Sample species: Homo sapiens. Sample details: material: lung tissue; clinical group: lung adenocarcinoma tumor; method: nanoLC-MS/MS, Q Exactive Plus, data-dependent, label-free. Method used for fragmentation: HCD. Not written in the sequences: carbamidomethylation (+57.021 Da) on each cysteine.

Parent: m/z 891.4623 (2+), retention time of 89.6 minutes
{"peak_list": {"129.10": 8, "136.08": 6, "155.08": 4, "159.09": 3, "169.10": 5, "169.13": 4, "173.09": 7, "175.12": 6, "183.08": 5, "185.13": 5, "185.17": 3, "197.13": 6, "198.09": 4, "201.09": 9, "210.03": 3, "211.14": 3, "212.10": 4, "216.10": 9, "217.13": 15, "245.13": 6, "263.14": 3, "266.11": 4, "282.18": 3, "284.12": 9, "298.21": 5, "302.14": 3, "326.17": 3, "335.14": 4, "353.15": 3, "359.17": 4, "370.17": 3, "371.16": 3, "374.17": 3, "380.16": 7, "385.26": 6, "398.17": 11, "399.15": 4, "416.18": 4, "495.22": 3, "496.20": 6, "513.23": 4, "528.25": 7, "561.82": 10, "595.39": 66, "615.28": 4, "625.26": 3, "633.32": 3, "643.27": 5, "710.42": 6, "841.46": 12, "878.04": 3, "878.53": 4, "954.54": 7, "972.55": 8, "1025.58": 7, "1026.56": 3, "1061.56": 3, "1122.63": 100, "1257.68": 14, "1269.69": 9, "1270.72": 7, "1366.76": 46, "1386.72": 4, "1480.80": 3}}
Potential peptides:
- EATNPFPAIMDPLPLR: confident, 99%
Mods: none
Calculated monoisotopic mass: 1780.9182 Da
Explained intensity: 77%
Backbone bonds with an ion: 12 of 15
Protein's organism: Homo sapiens
Residues the ladder does not order: E1-A2, P12-L13, P14-L15
Interpreted peaks:
int. PA 169.10
a2 173.09
y1 175.12
b2-H2O 183.08
int. AI 185.13
int. TN-H2O 198.09
b2 201.09
int. PL 211.14
int. NP 212.10
int. TN 216.10
int. PF-CO 217.13
int. PF 245.13
int. PAI 282.18
b3-H2O 284.12
b3 302.14
int. DPL 326.17
int. NPF 359.17
y3 385.26
b4-H2O 398.17
b4-NH3 399.15
b4 416.18
b5-H2O 495.22
b5-NH3 496.20
b5 513.23
int. PAIMD 528.25
y10 2+ 561.82
y5 595.39
b6-NH3 643.27
y6 710.42
y7 841.46
y8 954.54
y9 1025.58
y10 1122.63
y11 1269.69
y12 1366.76
y13 1480.80